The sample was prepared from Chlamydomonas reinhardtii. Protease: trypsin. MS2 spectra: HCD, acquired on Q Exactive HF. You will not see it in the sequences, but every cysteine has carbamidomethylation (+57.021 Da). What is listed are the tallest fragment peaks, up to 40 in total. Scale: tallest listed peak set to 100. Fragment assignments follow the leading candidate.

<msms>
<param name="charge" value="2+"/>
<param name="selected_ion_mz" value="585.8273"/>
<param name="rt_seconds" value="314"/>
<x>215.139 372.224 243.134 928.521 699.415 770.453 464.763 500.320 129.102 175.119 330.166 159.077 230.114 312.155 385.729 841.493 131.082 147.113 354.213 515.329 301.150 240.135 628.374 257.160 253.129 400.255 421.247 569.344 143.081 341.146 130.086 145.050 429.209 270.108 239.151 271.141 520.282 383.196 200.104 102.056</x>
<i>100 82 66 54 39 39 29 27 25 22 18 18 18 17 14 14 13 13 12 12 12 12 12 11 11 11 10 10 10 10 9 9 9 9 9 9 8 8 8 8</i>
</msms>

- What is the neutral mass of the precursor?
  The neutral mass is 1169.640 Da, from (m/z − 1.00728) × 2.

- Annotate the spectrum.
  147.113 [y1+]; 372.224 [y4+]; 500.320 [y5+]; 628.374 [y6+]; 699.415 [y7+]; 770.453 [y8+]; 385.729 [y8++]; 841.493 [y9+]; 421.247 [y9++]; 928.521 [y10+]; 464.763 [y10++]; 243.134 [b2+]; 330.166 [b3+]; 129.102 [y1-H2O+]; 130.086 [y1-NH3+]; 257.160 [y3-H2O+]; 354.213 [y4-H2O+]; 520.282 [y11-H2O++]; 312.155 [b3-H2O+]; 383.196 [b4-H2O+]; 215.139 [a2+]; 131.082 [internal SA-CO]; 143.081 [internal AA]; 159.077 [internal SA]; 200.104 [internal AQ]; 230.114 [internal SAA]; 271.141 [internal AAQ]; 301.150 [internal SAAA]; 102.056 [Imm-E]

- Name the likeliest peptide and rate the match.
  LESAAAQKPGAK [0.99]